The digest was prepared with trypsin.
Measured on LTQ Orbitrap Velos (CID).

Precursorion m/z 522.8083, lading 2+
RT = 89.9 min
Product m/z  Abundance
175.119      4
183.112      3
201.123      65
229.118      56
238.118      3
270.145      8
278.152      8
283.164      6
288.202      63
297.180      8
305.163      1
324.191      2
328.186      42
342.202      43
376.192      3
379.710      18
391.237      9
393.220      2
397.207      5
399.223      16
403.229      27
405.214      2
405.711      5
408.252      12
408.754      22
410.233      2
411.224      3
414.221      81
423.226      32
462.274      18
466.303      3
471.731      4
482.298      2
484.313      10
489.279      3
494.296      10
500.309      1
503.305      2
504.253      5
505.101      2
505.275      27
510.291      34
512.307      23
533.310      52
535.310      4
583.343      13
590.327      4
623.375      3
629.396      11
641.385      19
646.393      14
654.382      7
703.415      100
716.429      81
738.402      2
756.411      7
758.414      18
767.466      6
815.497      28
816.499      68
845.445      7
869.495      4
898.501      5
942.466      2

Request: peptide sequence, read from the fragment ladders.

The 2+ precursor ion, m/z 522.8083, has neutral mass 1043.602 Da.

y series from the C-terminal end, starting value H2O + H+ (19.018):
y2 278.152: +259.134 = maybe K + M; order not shown
y3 391.237: +113.085 = L/I
y4 462.274: +71.037 = A
y5 533.310: +71.036 = A
y6 646.393: +113.083 = L/I
y7 703.415: +57.022 = G
y8 816.499: +113.084 = L/I
Last y ion to whole peptide (MH+): 228.11 = maybe D + L/I, or E + V, or M + P; order not shown

b series, read from the N-terminus, starting from a proton (1.007):
b2 229.118: +228.111 = maybe D + L/I, or E + V, or M + P; order not shown
b3 342.202: +113.084 = L/I
b4 399.223: +57.021 = G
b5 512.307: +113.084 = L/I
b6 583.343: +71.036 = A
b7 654.382: +71.039 = A
b8 767.466: +113.084 = L/I
b9 898.501: +131.035 = M
From the end of the b ladder to the whole peptide (MH+, less water): 128.10 = K

Partial sequence: [228.111 Da]LGLAALMK. Mass does not tell L from I, so L stands for either.

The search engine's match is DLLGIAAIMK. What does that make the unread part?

228.111: DL, 228.111 by calculation
Peptide mass: 1043.605 Da (calculated).

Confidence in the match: firm
Assignments:
| m/z | ion |
|---|---|
| 278.152 | y2 |
| 391.237 | y3 |
| 462.274 | y4 |
| 533.310 | y5 |
| 646.393 | y6 |
| 703.415 | y7 |
| 816.499 | y8 |
| 408.754 | y8++ |
| 229.118 | b2 |
| 342.202 | b3 |
| 399.223 | b4 |
| 512.307 | b5 |
| 583.343 | b6 |
| 654.382 | b7 |
| 767.466 | b8 |
| 898.501 | b9 |
| 324.191 | b3-H2O |
| 494.296 | b5-H2O |
| 201.123 | a2 |
| 484.313 | a5 |